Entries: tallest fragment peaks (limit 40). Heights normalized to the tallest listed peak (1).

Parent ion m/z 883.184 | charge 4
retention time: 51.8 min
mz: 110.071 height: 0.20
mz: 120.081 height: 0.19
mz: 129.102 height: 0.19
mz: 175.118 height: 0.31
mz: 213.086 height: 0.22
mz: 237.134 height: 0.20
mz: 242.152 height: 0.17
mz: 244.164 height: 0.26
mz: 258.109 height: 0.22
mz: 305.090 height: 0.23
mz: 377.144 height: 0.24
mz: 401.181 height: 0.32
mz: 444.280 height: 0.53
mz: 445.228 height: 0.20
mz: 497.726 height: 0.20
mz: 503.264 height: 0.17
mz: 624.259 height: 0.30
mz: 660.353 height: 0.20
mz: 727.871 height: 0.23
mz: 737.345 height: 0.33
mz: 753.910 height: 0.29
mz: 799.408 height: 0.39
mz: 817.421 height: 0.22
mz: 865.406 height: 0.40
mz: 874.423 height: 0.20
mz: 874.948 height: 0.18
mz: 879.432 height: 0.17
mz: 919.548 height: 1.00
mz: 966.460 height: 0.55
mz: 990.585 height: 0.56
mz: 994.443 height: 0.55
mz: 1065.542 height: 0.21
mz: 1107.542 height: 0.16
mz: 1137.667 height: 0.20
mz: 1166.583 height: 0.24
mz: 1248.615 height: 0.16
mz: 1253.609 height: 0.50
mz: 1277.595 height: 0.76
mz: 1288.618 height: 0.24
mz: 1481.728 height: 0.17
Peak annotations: y4 445.228, y6 660.353, b5 624.259, b6 737.345, b7 865.406, b8 994.443, b8(2+) 497.726, b9 1107.542, b11-18 1288.618, immonium H 110.071
Possible identities: {"LHDEEIQELQAQIQEQHVQIDMDVSKPDLT": 0.90}
Modifications: none
Bonds covered: 7 of 29
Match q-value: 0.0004
Source protein: Vimentin (VIM, P48616)
Protein positions: 237-266
Organism: Bos taurus
Order not shown by the fragments: L1-E5, Q10-V24, S25-K26, P27-T30

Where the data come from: The sample originates from Bos taurus. Sample conditions: strain: Holstein; material: rumen epithelium. The enzyme used for digestion was trypsin. Fragmentation by HCD; spectra measured on Q Exactive HF.